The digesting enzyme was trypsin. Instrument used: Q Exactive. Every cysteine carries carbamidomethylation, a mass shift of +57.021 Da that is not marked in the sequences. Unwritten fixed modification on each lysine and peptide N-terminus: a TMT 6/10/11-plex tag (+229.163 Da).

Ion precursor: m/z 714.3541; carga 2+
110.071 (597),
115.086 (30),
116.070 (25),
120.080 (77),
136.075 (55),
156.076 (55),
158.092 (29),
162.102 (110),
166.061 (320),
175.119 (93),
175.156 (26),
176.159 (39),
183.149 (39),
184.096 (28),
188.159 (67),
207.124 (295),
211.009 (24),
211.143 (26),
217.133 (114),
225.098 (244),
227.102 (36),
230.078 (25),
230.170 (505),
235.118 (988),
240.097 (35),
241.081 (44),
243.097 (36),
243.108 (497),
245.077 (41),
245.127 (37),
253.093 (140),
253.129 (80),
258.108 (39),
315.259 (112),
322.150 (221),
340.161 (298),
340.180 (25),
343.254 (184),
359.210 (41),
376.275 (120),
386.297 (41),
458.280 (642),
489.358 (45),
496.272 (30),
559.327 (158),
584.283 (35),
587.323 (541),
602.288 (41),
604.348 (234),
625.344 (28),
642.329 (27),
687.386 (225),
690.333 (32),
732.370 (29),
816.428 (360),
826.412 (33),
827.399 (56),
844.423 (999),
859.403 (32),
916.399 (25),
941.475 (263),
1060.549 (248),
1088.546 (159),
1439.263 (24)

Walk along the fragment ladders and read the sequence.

Neutral mass 1426.694 Da (precursor m/z 714.3541, 2+).

y ions in order from the C-terminus, measured from water plus a proton (19.018):
y2 243.108: +224.090 = a gap consistent with H + S
y3 340.161: +97.053 = P
y5 584.283: +244.122 = a gap consistent with F + P, or L/I + M
Gap from the last y ion to MH+: 843.42 = an open gap

The b series is read from the N-terminus and starts from a proton (1.007):
b1 343.254: +342.247 = L/I with the terminal +229.16
b2 458.280: +115.026 = D
b3 587.323: +129.043 = E
b5 844.423: +257.100 = a gap consistent with A + W, or C(+57.02) + P, or E + Q
b6 941.475: +97.052 = P
b7 1088.546: +147.071 = F
Subtracting water and the last b ion from MH+: 321.14 = an open gap

What the steps support is LDE[257.100]PFP[224.090]; they leave the rest open. Leu and Ile weigh the same, so both are written L.

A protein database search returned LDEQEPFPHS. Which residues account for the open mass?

QE weighs 257.101, for the gap of 257.100.
HS weighs 224.091, for the gap of 224.090.
The whole peptide comes to 1426.693 Da, against 1426.694 measured.

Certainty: secure
Fragment matches: y(2) 243.11 | y(3) 340.16 | y(5) 584.28 | b(1) 343.25 | b(2) 458.28 | b(3) 587.32 | b(5) 844.42 | b(6) 941.48 | b(7) 1088.55 | y(2)-H2O 225.10 | y(3)-H2O 322.15 | b(5)-H2O 826.41 | b(5)-NH3 827.40 | a(1) 315.26 | a(3) 559.33 | a(5) 816.43 | a(7) 1060.55 | int PH-CO 207.12 | int PF-CO 217.13 | int EP 227.10 | int PH 235.12 | int EQ-H2O 240.10 | int DE 245.08 | int PF 245.13 | int EQ 258.11 | imm. H 110.07 | imm. F 120.08 | whole tag 230.17